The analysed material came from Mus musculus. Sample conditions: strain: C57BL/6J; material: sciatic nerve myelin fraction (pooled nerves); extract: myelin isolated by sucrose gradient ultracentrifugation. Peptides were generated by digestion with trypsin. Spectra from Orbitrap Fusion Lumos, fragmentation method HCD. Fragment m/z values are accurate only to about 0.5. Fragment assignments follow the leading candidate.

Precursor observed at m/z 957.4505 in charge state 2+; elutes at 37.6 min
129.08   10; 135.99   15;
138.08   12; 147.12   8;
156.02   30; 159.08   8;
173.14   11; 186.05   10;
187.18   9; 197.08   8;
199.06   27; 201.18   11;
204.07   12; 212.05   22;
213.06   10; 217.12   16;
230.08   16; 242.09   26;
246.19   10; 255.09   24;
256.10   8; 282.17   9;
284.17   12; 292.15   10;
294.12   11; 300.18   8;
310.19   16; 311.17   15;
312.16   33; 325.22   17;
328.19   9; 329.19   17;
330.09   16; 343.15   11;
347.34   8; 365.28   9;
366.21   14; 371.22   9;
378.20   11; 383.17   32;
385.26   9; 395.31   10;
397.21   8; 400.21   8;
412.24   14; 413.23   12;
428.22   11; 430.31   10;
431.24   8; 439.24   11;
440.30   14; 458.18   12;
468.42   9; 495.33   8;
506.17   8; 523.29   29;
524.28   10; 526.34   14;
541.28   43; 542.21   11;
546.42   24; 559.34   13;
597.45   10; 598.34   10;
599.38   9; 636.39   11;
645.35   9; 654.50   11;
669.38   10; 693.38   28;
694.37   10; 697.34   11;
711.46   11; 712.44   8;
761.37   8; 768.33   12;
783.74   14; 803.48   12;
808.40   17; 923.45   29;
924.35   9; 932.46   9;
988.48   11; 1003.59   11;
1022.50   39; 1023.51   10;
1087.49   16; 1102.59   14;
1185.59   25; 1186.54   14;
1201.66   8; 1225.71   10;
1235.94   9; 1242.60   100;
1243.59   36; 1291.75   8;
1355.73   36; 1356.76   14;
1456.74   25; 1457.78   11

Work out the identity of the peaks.
135.99 imm Y, 138.08 y1-H2O, 156.02 y1, 199.06 b2-H2O, 217.12 b2, 255.09 y2, 312.16 b3-H2O, 365.28 y3-H2O, 366.21 y3-NH3, 383.17 y3, 430.31 a4, 440.30 b4-H2O, 458.18 b4, 541.28 b5-H2O, 546.42 y4, 559.34 b5, 693.38 y5, 694.37 y5 iso1, 711.46 b7-H2O, 808.40 y6, 923.45 y7, 924.35 y7 iso1, 1022.50 y8, 1023.51 y8 iso1, 1185.59 y9, 1186.54 y9 iso1, 1242.60 y10, 1243.59 y10 iso1, 1355.73 y11, 1356.76 y11 iso1, 1456.74 y12, 1457.78 y12 iso1

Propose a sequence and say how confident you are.
1) ESIQTLGYVDDFYQVH | very high